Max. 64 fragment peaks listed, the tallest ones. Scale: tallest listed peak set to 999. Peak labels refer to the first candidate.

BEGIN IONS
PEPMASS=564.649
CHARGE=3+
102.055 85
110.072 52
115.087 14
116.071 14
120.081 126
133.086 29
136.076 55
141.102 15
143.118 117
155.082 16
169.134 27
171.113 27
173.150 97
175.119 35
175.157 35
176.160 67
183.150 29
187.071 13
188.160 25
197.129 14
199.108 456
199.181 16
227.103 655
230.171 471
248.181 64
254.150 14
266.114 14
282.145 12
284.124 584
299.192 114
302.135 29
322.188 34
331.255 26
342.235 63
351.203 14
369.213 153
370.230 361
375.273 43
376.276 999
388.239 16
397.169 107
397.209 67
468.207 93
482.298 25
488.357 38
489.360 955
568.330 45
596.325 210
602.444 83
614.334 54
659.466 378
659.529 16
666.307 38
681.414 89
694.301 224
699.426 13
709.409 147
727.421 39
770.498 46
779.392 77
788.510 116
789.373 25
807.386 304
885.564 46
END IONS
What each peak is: 102.06 [immonium E] | 143.12 [int(GI-CO)] | 171.11 [int(GI)] | 187.07 [int(EG)] | 199.11 [int(PE-CO)] | 227.10 [int(PE)] | 230.17 [whole tag] | 266.11 [int(PEG-H2O)] | 284.12 [int(PEG)] | 370.23 [b2-H3PO4] | 376.28 [y1] | 397.17 [b1] | 397.21 [int(LPEG)] | 468.21 [b2] | 489.36 [y2] | 596.33 [b4-H3PO4] | 602.44 [y3] | 659.47 [y4] | 666.31 [a4] | 694.30 [b4] | 709.41 [b5-H3PO4] | 770.50 [y5-H2O] | 779.39 [a5] | 788.51 [y5] | 789.37 [b5-H2O] | 807.39 [b5] | 885.56 [y6]
Suggested sequence: [TMT6plex]-S[Phospho]APELPEGILK[TMT6plex] (almost certain)
Formula: C68[13C]8H129N14[15N]2O24P
Monoisotopic mass: 1690.9312 Da
From protein: Pleckstrin homology domain-containing family G member 6 (PLEKHG6, Q3KR16)
Protein's organism: Homo sapiens
Residues whose order the peaks leave open: P3-E4

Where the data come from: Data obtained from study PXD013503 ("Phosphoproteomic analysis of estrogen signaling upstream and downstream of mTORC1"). The sample derives from Homo sapiens. Experimental condition: strain: MCF-7; material: cells; mixed conditions: estrogen; estrogen plus rapamycin. The instrument used was Q Exactive.